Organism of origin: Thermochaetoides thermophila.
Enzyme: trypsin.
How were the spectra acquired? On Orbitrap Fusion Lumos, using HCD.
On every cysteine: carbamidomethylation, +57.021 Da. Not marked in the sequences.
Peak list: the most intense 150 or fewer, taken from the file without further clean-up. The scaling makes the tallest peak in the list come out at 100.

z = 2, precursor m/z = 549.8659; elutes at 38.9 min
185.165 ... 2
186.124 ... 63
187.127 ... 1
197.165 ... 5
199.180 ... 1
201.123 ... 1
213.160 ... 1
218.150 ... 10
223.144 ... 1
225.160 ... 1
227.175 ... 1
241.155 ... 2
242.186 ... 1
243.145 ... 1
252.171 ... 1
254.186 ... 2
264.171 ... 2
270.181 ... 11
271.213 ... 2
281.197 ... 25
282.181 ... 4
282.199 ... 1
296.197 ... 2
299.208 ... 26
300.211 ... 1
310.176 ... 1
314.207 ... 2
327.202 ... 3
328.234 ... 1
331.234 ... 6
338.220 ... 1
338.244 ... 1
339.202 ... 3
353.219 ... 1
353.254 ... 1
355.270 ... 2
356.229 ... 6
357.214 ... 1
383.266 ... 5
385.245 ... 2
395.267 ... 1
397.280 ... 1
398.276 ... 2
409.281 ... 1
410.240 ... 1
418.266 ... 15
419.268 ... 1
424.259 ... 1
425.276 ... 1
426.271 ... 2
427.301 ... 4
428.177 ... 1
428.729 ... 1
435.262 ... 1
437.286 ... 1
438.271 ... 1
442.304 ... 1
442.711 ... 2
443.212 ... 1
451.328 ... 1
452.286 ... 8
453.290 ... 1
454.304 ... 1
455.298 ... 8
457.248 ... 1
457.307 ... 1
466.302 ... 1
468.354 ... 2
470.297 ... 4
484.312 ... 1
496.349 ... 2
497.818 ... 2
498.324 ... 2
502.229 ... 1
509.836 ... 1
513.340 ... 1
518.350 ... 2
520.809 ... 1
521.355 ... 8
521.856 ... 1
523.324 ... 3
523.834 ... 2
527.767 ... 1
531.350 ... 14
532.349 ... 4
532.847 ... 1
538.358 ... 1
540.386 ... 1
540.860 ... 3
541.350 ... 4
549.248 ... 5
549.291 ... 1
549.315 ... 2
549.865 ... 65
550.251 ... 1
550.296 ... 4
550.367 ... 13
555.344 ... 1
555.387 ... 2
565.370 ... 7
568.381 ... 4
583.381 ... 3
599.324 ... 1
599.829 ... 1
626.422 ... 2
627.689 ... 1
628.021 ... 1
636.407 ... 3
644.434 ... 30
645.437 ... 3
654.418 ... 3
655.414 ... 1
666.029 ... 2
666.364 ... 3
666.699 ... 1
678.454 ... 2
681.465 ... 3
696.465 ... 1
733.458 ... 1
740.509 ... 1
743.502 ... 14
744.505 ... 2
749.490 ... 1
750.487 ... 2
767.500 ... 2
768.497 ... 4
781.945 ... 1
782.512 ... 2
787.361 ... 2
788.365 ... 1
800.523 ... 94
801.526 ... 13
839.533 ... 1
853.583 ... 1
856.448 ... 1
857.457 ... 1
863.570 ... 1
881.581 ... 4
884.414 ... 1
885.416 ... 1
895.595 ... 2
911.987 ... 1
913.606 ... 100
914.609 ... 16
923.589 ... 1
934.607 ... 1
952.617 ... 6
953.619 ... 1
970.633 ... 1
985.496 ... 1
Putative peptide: GKLGVLLSLAK
Chance of being right: 99%
Next best: none close
Modified residues: none
Calculated monoisotopic mass: 1097.7172 Da
Precursor error: +0.0 ppm
Backbone bonds with an ion: 10 of 10
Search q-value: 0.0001
Protein's organism: Chaetomium thermophilum
Residues whose order the peaks leave open: none
Peaks accounted for:
| m/z | ion |
|---|---|
| 913.606 | y9+ |
| 800.523 | y8+ |
| 549.865 | parent++ |
| 186.124 | b2+ |
| 644.434 | y6+ |
| 299.208 | b3+ |
| 281.197 | b3-H2O+ |
| 914.609 | y9+ M+1 |
| 418.266 | y4+ |
| 531.350 | y5+ |
| 743.502 | y7+ |
| 550.367 | parent++ M+1 |
| 801.526 | y8+ M+1 |
| 270.181 | int LGV |
| 218.150 | y2+ |
| 521.355 | y10++ |
| 455.298 | b5+ |
| 356.229 | b4+ |
| 952.617 | b10+ |
| 331.234 | y3+ |
| 383.266 | int LGVL |
| 532.349 | y5+ M+1 |
| 768.497 | b8+ |
| 568.381 | b6+ |
| 427.301 | a5+ |
| 282.181 | b3-NH3+ |
| 881.581 | b9+ |
| 541.350 | parent-NH3++ |
| 681.465 | b7+ |
| 540.860 | parent-H2O++ |
| 645.437 | y6+ M+1 |
| 339.202 | b4-NH3+ |
| 271.213 | a3+ |
| 385.245 | int LSLA |
| 895.595 | y9-H2O+ |
| 185.165 | int VL-CO |
| 750.487 | b8-H2O+ |
| 398.276 | int KLGV |
| 626.422 | y6-H2O+ |
| 744.505 | y7+ M+1 |
| 314.207 | y3-NH3+ |
| 782.512 | y8-H2O+ |
| 201.123 | y2-NH3+ |
| 863.570 | b9-H2O+ |
| 187.127 | b2+ M+1 |
| 213.160 | int VL |
| 953.619 | b10+ M+1 |
| 540.386 | a6+ |
| 300.211 | b3+ M+1 |
| 438.271 | b5-NH3+ |
| 513.340 | y5-H2O+ |
| 437.286 | b5-H2O+ |
| 419.268 | y4+ M+1 |
| 934.607 | b10-H2O+ |
| 242.186 | int KL |
| 521.856 | y10++ M+1 |
| 227.175 | int LL |
| 457.307 | y9++ |
| 328.234 | a4+ |
| 199.180 | int LL-CO |
| 282.199 | b3-H2O+ M+1 |
| 853.583 | a9+ |
| 338.220 | b4-H2O+ |